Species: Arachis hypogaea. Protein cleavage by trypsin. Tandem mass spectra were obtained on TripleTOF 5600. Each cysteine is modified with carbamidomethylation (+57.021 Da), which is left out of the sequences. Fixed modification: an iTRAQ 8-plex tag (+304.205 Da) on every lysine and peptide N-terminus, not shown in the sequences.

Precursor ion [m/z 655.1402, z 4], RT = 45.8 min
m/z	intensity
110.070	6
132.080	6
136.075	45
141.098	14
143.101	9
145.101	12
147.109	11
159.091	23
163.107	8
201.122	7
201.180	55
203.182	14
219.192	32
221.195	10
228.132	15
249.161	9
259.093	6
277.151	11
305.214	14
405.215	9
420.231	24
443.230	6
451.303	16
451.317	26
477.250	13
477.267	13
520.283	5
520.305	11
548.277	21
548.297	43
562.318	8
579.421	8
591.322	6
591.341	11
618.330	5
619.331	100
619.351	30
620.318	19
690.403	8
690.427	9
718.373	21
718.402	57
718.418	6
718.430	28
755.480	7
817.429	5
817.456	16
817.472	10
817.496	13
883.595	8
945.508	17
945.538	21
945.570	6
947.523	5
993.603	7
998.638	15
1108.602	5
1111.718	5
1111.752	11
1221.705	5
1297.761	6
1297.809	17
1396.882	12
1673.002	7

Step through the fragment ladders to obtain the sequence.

Precursor at m/z 655.1402 and 4+, hence neutral mass 2616.532 Da.

From the C-terminus, the y series, with water plus one proton (19.018) as its origin:
y1 451.317: +432.299 = K(+304.21)
y3 998.638: +547.321 = a gap that fits D + K(+304.21) (order open)
y4 1111.718: +113.080 = L/I
y5 1297.809: +186.091 = W
y6 1396.882: +99.073 = V
MH+ exceeds the last y ion by 1220.66, corresponding to a gap, left open

Reading the b ions from the N-terminus, with a proton (1.007) as the start:
b1 420.231: +419.224 = D with the terminal +304.21
b2 477.267: +57.036 = G
b3 548.297: +71.030 = A
b4 619.331: +71.034 = A
b5 718.402: +99.071 = V
b6 817.472: +99.070 = V
b7 945.538: +128.066 = Q
b8 1108.602: +163.064 = Y

Between the cleavages of b 1108.602 and y 1396.882, by the precursor mass: 113.06 = L/I

So far the sequence reads DGAAVVQYLVWL<547.321>K, with masses in place of the unread parts. L = Leu or Ile.

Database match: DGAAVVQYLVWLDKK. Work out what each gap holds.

- DK[+304.2054]: calculated 547.327, observed 547.321
Total: 2616.541 Da calculated, 2616.532 Da from the precursor.

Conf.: 99%
Matched peaks: b4 = 619.331 | b5 = 718.402 | immonium Y = 136.075 | b3 = 548.297 | y1 = 451.317 | b1 = 420.231 | immonium W = 159.091 | b7 = 945.538 | y5 = 1297.809 | y3 = 998.638 | internal VQ = 228.132 | whole tag = 305.214 | b2 = 477.267 | y6 = 1396.882 | a3 = 520.305 | a4 = 591.341 | b6 = 817.472 | y6-NH3^2 = 690.427 | internal QYL = 405.215 | a5 = 690.403 | y8 = 1673.002 | y7^2 = 755.480 | y4 = 1111.718 | b8 = 1108.602